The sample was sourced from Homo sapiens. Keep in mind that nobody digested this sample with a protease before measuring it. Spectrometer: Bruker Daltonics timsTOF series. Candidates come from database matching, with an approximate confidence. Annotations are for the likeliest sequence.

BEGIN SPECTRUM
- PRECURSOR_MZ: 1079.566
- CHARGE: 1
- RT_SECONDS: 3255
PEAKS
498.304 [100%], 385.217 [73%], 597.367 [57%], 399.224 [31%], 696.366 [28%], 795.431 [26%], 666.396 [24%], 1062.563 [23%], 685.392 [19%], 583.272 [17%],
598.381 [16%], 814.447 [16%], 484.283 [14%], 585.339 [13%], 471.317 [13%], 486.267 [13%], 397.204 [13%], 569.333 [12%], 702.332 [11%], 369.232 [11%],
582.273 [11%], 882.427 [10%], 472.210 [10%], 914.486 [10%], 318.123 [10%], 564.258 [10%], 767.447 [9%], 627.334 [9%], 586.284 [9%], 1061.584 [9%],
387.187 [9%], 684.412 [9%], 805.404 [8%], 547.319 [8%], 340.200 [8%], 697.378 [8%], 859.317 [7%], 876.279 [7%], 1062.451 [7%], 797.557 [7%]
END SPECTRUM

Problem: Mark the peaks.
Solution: 582.273: y5; 385.217: b3; 498.304: b4; 597.367: b5; 684.412: b6; 914.486: b8; 564.258: y5-H2O; 666.396: b6-H2O; 795.431: b7-H2O; 1062.563: precursor-NH3; 318.123: SET internal; 486.267: WLVS internal

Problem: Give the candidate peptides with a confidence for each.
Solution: {"VVWLVSETF": 0.99}

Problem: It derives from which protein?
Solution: Phosphatidylinositol 4-kinase type 2-beta (PI4K2B, Q8TCG2), residues 209 to 217.

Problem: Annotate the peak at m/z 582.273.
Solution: m/z 582.273 represents y5, namely the last 5 residues (VSETF), charge 1+.

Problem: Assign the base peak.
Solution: The ion b4 accounts for m/z 498.304: the first 4 residues (VVWL), charge 1+.

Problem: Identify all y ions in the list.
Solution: y5.